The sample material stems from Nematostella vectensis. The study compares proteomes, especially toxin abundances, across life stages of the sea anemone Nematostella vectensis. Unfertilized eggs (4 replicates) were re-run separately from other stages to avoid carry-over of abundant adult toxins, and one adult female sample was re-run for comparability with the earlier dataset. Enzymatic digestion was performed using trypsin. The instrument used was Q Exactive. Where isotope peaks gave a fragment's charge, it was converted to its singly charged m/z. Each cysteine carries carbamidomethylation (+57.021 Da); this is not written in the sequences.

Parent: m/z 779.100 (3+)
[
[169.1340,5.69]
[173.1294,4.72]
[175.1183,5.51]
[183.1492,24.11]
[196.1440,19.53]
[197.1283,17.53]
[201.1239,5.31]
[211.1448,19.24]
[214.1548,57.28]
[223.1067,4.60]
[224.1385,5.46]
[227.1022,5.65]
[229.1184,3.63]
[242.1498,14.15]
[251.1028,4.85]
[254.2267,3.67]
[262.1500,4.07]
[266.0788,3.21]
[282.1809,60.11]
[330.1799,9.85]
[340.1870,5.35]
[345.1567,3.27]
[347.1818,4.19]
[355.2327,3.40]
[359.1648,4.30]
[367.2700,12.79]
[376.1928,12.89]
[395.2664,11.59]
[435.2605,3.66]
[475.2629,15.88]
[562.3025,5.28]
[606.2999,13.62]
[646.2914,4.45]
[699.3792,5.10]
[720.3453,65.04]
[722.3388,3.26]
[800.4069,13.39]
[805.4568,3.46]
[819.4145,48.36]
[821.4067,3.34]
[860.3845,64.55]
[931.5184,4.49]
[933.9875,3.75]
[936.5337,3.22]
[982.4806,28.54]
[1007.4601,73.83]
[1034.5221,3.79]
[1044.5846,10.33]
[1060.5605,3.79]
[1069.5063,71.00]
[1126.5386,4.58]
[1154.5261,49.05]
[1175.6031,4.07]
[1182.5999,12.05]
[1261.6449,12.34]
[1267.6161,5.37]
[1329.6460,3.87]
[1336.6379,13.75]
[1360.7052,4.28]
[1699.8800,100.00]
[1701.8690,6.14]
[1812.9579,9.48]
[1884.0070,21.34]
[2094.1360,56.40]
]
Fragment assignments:
y15	1699.8800
internal PLA	282.1809
a2	214.1548
y19	2094.1360
y17	1884.0070
b2	242.1498
y7	800.4069
y11	1261.6449
internal IPLA	395.2664
y16	1812.9579
b2-H2O	224.1385
internal LPE	340.1870
y5	562.3025
y12	1360.7052
y9	1060.5605
y17-NH3^2+	933.9875
b4-NH3	435.2605
Ranked matches: {"QIPLALPELVSNFITHNLGMK": 0.90}
Modifications: none
Molecular formula: C107H175N27O29S
Calculated monoisotopic mass: 2334.2770 Da
Explained intensity: 36%
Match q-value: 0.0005
Taxon: Nematostella vectensis
Residues the ladder does not order: Q1-I2, P3-L4, P7-L9, S11-N12, F13-I14, T15-H16, N17-K21